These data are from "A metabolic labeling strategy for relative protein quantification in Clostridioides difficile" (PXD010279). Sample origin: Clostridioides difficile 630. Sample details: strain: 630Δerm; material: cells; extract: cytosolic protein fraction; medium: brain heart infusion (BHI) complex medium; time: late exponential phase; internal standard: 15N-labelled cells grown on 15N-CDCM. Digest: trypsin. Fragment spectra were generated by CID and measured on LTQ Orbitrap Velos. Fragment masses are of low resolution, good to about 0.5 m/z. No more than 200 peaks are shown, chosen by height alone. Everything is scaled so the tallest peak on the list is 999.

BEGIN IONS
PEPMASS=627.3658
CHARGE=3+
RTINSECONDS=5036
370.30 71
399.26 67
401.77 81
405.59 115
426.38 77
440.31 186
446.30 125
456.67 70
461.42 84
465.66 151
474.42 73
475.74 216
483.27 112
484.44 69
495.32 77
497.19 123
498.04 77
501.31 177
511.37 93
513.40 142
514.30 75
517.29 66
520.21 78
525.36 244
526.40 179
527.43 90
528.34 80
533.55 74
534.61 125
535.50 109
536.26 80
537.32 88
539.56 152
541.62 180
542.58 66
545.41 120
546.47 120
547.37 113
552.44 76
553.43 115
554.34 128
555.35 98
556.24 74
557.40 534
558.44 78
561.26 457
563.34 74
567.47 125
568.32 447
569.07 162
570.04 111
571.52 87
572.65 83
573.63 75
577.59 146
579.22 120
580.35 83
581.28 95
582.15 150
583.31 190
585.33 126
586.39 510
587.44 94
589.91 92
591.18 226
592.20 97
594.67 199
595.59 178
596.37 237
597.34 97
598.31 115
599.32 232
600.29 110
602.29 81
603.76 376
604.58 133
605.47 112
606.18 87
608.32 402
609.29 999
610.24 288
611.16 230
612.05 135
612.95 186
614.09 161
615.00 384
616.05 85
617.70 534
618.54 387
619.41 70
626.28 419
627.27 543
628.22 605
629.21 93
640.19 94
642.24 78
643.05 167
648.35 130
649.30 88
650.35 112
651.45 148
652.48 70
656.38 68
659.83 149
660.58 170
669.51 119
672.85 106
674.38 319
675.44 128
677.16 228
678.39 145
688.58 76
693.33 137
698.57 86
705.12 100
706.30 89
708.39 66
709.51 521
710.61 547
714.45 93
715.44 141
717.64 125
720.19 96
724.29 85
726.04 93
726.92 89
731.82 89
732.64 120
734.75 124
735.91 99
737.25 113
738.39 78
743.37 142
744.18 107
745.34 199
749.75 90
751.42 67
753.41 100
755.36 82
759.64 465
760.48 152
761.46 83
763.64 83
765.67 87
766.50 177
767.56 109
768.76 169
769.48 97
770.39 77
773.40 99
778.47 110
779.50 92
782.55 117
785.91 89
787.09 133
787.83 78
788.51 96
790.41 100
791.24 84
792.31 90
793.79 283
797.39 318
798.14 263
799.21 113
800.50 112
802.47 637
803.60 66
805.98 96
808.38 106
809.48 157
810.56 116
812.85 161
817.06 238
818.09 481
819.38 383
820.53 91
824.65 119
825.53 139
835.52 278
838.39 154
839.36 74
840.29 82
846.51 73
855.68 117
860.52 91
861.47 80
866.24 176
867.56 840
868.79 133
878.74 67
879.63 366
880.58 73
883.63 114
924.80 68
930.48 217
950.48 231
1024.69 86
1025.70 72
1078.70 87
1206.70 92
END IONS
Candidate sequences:
1. IGVAALALGIAQGALDEAVK - confident
Modifications: none | Calculated mass: 1879.0779 Da | Error: -1.2 ppm | Matched intensity: 23% | Taxon: Clostridioides difficile
Fragment matches: 446.30 y4; 561.26 y5; 674.38 y6; 802.47 y8; 930.48 y9; 501.31 y10++; 586.39 y12++; 643.05 y13++; 805.98 y17++; 855.68 y18++; 525.36 b6; 596.37 b7; 709.51 b8; 766.50 b9; 879.63 b10; 1078.70 b12; 568.32 b13++; 1206.70 b14; 603.76 b14++; 660.58 b15++; 818.09 b18++; 867.56 b19++; 656.38 y6-H2O; 597.34 b7 M+1; 675.44 y6 M+1; 767.56 b9 M+1; 803.60 y8 M+1; 880.58 b10 M+1